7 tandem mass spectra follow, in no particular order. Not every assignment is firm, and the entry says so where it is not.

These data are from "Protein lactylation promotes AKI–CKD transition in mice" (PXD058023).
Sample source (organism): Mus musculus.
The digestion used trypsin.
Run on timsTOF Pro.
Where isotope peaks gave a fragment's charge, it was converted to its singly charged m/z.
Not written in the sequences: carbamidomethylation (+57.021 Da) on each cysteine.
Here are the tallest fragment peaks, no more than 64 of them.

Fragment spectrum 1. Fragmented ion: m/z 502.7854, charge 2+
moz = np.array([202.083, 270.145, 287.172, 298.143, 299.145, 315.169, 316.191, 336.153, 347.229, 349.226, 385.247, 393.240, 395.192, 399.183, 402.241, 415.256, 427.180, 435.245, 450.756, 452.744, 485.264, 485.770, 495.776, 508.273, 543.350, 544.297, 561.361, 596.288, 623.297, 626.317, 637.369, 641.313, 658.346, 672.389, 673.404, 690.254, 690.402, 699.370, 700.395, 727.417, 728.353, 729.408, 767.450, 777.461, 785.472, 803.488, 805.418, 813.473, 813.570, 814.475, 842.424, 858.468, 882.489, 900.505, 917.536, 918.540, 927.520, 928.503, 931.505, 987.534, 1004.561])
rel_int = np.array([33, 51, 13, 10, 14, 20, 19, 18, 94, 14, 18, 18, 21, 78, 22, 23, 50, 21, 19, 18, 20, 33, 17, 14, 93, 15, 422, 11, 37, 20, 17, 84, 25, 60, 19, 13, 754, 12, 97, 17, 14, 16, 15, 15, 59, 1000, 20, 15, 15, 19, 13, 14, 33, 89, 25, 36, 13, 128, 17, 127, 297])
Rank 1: SNLEK[hydroxyisobutyryl]SLK - 90%
Ion assignments: 347.229 -> y3 +SLK | 561.361 -> y4 +K[hydroxyisobutyryl] | 690.402 -> y5 +E | 803.488 -> y6 +L | 402.241 -> y6 2+ | 917.536 -> y7 +N | 202.083 -> b2 +SN | 315.169 -> b3 +L | 658.346 -> b5 +EK[hydroxyisobutyryl] | 858.468 -> b7 +SL | 543.350 -> y4-H2O | 672.389 -> y5-H2O | 785.472 -> y6-H2O | 393.240 -> y6-H2O 2+ | 900.505 -> y7-NH3 | 450.756 -> y7-NH3 2+ | 298.143 -> b3-NH3 | 427.180 -> b4-NH3 | 641.313 -> b5-NH3 | 728.353 -> b6-NH3 | 287.172 -> a3 | 1004.561 -> parent | 415.256 -> K[hydroxyisobutyryl]SL internal | 544.297 -> LEK[hydroxyisobutyryl]S internal

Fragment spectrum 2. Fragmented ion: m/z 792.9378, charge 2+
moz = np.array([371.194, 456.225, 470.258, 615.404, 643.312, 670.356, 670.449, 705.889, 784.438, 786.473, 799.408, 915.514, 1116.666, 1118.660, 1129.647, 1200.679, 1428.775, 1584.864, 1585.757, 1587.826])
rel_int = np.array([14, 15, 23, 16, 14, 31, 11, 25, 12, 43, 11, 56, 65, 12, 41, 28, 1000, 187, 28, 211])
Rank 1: GVPMAK[hydroxyisobutyryl]EGNLELLK - 40%
Ion assignments: 615.404 -> y5 | 786.473 -> y7 +GN | 915.514 -> y8 +E | 1129.647 -> y9 +K[hydroxyisobutyryl] | 1200.679 -> y10 +A | 1428.775 -> y12 +PM | 456.225 -> b5 | 670.356 -> b6 +K[hydroxyisobutyryl] | 799.408 -> b7 +E | 705.889 -> y12-H2O 2+ | 1584.864 -> parent | 470.258 -> NLEL internal | 643.312 -> PMAK[hydroxyisobutyryl]E internal

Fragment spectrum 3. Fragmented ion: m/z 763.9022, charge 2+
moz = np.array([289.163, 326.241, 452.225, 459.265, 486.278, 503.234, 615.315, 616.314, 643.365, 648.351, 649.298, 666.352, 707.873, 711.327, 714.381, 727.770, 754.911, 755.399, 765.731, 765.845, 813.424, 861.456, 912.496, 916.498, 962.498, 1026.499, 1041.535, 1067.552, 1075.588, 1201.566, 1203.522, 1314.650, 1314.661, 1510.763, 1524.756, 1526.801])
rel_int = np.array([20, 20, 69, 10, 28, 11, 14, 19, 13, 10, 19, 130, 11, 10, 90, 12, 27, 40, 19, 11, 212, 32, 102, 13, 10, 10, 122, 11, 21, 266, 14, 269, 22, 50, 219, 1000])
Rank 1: LVLCEVFK[hydroxyisobutyryl]YNR - 90%
Ion assignments: 289.163 -> y2 +NR | 452.225 -> y3 +Y | 666.352 -> y4 +K[hydroxyisobutyryl] | 813.424 -> y5 +F | 912.496 -> y6 +V | 1041.535 -> y7 +E | 1201.566 -> y8 +C | 1314.650 -> y9 +L | 326.241 -> b3 +LVL | 486.278 -> b4 +C | 615.315 -> b5 +E | 714.381 -> b6 +V | 861.456 -> b7 +F | 1075.588 -> b8 +K[hydroxyisobutyryl] | 648.351 -> y4-H2O | 754.911 -> parent-H2O 2+ | 755.399 -> parent-NH3 2+ | 1526.801 -> parent

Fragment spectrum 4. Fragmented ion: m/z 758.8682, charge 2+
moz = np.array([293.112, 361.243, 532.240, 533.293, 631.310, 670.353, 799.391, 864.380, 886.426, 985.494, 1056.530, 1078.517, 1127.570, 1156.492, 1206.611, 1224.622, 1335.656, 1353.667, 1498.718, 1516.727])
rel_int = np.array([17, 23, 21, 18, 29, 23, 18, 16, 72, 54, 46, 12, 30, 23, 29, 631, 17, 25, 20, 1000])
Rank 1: YEPAAVSEHGDK[hydroxyisobutyryl]K - 90%
Ion assignments: 361.243 -> y2 +K[hydroxyisobutyryl]K | 533.293 -> y4 +GD | 670.353 -> y5 +H | 799.391 -> y6 +E | 886.426 -> y7 +S | 985.494 -> y8 +V | 1056.530 -> y9 +A | 1127.570 -> y10 +A | 1224.622 -> y11 +P | 1353.667 -> y12 +E | 293.112 -> b2 +YE | 532.240 -> b5 +PAA | 631.310 -> b6 +V | 1156.492 -> b11 | 1206.611 -> y11-H2O | 1335.656 -> y12-H2O | 1516.727 -> parent

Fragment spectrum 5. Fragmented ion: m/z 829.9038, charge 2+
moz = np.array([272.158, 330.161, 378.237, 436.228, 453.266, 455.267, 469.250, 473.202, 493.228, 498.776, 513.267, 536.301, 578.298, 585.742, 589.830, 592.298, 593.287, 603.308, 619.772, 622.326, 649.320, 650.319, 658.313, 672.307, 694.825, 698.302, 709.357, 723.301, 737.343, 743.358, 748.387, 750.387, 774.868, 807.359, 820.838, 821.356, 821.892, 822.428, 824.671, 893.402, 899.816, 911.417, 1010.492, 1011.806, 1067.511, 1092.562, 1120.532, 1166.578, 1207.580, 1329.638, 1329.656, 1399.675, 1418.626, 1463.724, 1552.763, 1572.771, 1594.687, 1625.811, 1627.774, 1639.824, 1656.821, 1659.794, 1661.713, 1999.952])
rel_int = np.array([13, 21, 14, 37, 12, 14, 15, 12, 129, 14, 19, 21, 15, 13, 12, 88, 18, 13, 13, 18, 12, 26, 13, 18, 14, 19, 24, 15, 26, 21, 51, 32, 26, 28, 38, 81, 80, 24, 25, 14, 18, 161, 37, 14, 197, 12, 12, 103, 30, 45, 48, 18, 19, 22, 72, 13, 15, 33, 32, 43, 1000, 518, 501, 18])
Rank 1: DK[hydroxyisobutyryl]YVGVSSDSVGGFR - 90%
Ion assignments: 436.228 -> y4 | 622.326 -> y6 +SV | 911.417 -> y9 +SSD | 1010.492 -> y10 +V | 1067.511 -> y11 +G | 1166.578 -> y12 +V | 1329.638 -> y13 +Y | 330.161 -> b2 +DK[hydroxyisobutyryl] | 493.228 -> b3 +Y | 592.298 -> b4 +V | 649.320 -> b5 +G | 748.387 -> b6 +V | 807.359 -> y8-NH3 | 893.402 -> y9-H2O

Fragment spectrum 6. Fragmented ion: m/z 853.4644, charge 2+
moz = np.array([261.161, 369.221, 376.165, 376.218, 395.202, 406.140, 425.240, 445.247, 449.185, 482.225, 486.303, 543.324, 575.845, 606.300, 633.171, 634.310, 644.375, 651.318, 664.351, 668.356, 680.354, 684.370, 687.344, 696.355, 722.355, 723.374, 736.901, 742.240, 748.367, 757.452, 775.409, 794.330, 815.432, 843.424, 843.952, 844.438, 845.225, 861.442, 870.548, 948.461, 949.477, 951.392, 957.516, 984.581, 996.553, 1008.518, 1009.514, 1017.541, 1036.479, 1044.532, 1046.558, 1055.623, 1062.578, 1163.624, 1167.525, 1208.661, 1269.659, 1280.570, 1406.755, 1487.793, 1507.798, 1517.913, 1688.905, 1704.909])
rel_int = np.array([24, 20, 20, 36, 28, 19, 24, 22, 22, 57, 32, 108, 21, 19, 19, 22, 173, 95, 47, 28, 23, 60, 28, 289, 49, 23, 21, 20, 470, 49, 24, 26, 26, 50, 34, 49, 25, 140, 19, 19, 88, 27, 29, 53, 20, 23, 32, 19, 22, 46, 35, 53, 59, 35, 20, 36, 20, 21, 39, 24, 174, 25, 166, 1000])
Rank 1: VVTYGMANLLTGPK[hydroxyisobutyryl]R - 90%
Ion assignments: 486.303 -> y3 +PK[hydroxyisobutyryl]R | 543.324 -> y4 +G | 644.375 -> y5 +T | 757.452 -> y6 +L | 870.548 -> y7 +L | 984.581 -> y8 +N | 1055.623 -> y9 +A | 1406.755 -> y12 +YGM | 1507.798 -> y13 +T | 651.318 -> b6 | 722.355 -> b7 +A | 949.477 -> b9 +NL | 1062.578 -> b10 +L | 1163.624 -> b11 +T | 445.247 -> b4-H2O

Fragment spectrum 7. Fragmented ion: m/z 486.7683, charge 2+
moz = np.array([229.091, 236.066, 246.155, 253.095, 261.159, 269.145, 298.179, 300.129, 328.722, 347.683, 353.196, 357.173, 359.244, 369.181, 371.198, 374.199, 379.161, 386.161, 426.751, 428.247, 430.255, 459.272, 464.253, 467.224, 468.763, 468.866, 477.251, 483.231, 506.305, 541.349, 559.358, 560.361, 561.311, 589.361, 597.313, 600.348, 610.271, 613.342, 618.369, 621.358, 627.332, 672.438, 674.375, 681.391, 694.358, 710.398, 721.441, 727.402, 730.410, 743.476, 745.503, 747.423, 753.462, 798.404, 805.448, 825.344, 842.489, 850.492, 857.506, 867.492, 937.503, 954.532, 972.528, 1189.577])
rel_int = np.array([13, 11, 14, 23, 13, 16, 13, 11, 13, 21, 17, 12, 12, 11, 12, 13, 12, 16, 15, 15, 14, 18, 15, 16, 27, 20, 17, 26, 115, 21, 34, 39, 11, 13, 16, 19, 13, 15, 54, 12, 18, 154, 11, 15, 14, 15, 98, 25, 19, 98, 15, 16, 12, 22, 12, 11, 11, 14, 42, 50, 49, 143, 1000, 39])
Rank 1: DHK[hydroxyisobutyryl]FIAR - 40%
Ion assignments: 246.155 -> y2 +AR | 359.244 -> y3 +I | 506.305 -> y4 +F | 857.506 -> y6 +HK[hydroxyisobutyryl] | 253.095 -> b2 +DH | 467.224 -> b3 +K[hydroxyisobutyryl] | 798.404 -> b6 +FIA | 972.528 -> parent